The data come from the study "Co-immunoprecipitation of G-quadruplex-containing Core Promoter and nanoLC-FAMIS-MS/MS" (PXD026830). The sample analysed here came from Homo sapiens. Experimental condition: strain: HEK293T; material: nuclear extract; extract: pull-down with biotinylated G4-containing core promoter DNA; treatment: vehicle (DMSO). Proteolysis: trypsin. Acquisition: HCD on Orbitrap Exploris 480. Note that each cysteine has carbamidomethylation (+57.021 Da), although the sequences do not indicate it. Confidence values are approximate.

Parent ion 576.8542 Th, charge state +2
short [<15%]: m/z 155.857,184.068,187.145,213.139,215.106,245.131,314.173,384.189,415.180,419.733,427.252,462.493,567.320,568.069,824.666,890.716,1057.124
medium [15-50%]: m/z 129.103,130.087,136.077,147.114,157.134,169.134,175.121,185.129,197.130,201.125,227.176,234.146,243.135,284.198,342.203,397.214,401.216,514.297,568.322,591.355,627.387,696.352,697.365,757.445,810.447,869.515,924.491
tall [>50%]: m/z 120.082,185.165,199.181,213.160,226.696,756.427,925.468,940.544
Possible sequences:
- VLALEILPER [99%]
Mods: none | Calculated mass: 1151.6914 Da | Precursor error: +2.1 ppm | Measured neutral mass: 1151.694 Da
Assignments: 175.121: y1, 185.165: a2, 213.160: b2, 284.198: b3, 314.173: internal ALE, 384.189: y3-NH3, 401.216: y3, 514.297: y4, 627.387: y5, 756.427: y6, 869.515: y7, 940.544: y8